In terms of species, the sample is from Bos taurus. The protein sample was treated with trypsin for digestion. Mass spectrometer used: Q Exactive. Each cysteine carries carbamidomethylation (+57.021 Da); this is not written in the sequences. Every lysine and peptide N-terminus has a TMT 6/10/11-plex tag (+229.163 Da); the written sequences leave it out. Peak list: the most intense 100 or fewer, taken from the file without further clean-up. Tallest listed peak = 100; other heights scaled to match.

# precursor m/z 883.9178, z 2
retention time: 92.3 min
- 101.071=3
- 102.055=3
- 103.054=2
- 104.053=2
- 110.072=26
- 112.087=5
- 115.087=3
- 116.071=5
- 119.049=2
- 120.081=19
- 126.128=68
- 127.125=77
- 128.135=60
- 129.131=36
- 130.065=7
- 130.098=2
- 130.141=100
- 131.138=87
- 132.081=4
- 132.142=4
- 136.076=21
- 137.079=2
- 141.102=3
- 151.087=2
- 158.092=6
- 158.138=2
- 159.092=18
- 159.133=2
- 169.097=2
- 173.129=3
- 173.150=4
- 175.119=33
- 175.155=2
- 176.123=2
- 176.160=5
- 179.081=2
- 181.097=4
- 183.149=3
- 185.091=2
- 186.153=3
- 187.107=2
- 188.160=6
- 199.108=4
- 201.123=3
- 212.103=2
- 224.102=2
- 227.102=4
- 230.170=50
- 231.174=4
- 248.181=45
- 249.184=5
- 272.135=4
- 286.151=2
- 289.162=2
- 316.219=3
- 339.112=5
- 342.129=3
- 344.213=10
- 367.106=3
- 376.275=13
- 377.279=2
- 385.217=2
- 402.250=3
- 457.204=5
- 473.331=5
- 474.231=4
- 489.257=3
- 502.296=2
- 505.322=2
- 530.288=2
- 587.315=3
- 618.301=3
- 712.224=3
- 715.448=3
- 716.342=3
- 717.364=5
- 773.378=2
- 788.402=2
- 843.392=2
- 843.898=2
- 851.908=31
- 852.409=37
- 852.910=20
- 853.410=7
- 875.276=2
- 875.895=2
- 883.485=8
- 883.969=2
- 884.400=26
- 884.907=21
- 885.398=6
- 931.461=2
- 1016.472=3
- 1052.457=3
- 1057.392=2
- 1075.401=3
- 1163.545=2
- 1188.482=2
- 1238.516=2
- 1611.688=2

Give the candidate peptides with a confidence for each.
NWGEGWGFMPSNR [firm, 99%]

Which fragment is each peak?
- 175.119: y1
- 289.162: y2
- 344.213: b1
- 530.288: b2
- 587.315: b3
- 773.378: b5
- 1016.472: b7
- 1163.545: b8
- 158.092: y1-17
- 272.135: y2-17
- 316.219: a1
- 502.296: a2
- 102.055: E immonium
- 104.053: M immonium
- 112.087: R-17 immonium
- 120.081: F immonium
- 159.092: W immonium
- 230.170: cleaved tag
- 126.128: reporter ion
- 127.125: reporter ion
- 128.135: reporter ion
- 129.131: reporter ion
- 130.141: reporter ion
- 131.138: reporter ion
- 132.142: reporter ion M+1
- 176.123: y1 M+1
- 231.174: cleaved tag M+1

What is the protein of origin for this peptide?
Alpha-amylase (LOC539383, F1MP21), residues 294 to 306.

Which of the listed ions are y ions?
y1 and y2.

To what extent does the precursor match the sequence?
Expected m/z 883.9172; deviation +0.7 ppm.